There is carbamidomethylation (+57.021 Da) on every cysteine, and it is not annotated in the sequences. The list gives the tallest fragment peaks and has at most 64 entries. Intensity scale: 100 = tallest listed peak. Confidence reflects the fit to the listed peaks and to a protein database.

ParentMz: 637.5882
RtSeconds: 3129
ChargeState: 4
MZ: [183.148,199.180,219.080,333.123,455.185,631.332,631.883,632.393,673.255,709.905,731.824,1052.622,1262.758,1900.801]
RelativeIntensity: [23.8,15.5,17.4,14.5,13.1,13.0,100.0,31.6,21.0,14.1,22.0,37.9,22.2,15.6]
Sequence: AM[Oxidation]NPQDLQNTGVPIAATAK[GG]LVHK
Posterior probability: 0.60
Alternatives: other - 0.40
Measured neutral mass: 2546.324 Da
Fragment ions: 631.883 y11++, 1052.622 y9, 1262.758 y11, 673.255 b6, 219.080 b2, 333.123 b3, 455.185 internal NPQD

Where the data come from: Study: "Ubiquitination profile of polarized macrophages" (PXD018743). Sample: Mus musculus. The protease here was trypsin. Data were collected with HCD fragmentation on Q Exactive.